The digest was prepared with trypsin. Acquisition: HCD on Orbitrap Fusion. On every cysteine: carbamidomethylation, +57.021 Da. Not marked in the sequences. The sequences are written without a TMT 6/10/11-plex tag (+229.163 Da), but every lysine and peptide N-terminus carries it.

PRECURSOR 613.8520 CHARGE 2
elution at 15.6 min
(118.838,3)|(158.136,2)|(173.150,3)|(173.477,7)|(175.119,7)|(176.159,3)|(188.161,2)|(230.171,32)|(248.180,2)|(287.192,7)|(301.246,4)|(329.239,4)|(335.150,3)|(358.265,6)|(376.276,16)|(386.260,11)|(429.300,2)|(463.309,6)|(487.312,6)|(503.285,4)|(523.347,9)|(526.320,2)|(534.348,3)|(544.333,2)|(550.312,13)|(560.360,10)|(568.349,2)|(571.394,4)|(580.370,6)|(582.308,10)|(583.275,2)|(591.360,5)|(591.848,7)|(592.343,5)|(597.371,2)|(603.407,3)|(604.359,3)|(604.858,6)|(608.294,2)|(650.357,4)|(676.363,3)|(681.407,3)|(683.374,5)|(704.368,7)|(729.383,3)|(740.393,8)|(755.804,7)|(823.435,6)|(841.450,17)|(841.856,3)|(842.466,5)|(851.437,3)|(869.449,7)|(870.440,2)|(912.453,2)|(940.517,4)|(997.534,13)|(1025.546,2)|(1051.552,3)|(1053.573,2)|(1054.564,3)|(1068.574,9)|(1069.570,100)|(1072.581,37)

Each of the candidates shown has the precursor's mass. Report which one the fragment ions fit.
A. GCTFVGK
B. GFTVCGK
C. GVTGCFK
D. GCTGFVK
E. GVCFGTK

The peptide is GVTGCFK (C). Matched b and y ion counts: 4 for A, 4 for B, 12 for C, 4 for D and 8 for E.

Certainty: very high
Fragment ions: 376.28 y1 +K, 523.35 y2 +F, 683.37 y3 +C, 740.39 y4 +G, 841.45 y5 +T, 940.52 y6 +V, 287.19 b1 +G, 386.26 b2 +V, 487.31 b3 +T, 544.33 b4 +G, 704.37 b5 +C, 851.44 b6 +F, 823.44 y5-H2O, 526.32 b4-H2O, 358.27 a2, 676.36 a5, 604.86 p-H2O^2+, 230.17 intact tag